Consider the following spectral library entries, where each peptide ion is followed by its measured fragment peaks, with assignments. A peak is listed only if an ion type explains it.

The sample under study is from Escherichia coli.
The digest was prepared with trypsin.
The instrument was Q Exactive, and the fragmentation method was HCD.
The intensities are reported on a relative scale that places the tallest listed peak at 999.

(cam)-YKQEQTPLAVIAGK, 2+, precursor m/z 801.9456
129.1021|521 [y1-H2O+] 130.0861|86 [y1-NH3+] 147.1126|123 [y1+] 186.1233|82 [y2-H2O+] 193.0969|999 [a1+] 204.1338|262 [y2+] 275.1701|329 [y3+] 282.1805|107 [int. PLA] 349.1864|258 [b2+] 381.2485|109 [int. PLAV]
388.2547|241 [y4+] 477.2442|111 [b3+] 487.3226|84 [y5+] 494.3317|54 [int. PLAVI] 558.3604|68 [y6+] 558.7862|73 [b9++] 691.9029|72 [y13++] 768.4976|218 [y8+] 869.5452|79 [y9+] 997.6085|52 [y10+]
1126.6451|109 [y11+] 1215.6337|56 [b10+] 1237.6783|93 [y12-NH3+] 1254.7045|123 [y12+]
Certainty: 85%